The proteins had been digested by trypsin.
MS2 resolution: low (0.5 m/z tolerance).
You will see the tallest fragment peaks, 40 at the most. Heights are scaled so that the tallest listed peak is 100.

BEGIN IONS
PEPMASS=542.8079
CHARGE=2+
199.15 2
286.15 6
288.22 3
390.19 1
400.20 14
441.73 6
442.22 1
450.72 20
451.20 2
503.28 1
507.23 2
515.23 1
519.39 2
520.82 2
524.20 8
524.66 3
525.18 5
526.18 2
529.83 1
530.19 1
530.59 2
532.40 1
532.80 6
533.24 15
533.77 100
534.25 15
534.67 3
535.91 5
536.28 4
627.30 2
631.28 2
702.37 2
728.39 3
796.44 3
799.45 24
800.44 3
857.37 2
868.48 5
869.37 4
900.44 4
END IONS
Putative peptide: LATPAQLNTR, probability 99%
Chemical formula: C46H81N15O15; Mass error: -2.2 ppm; Matched intensity: 61%; Backbone bonds with an ion: 2 of 9; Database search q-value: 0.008
Ion assignments:
* 799.45 = y7
* 400.20 = y7 2+
* 900.44 = y8
* 450.72 = y8 2+
* 286.15 = b3
* 441.73 = y8-H2O 2+
* 533.77 = p-H2O 2+
* 800.44 = y7 iso1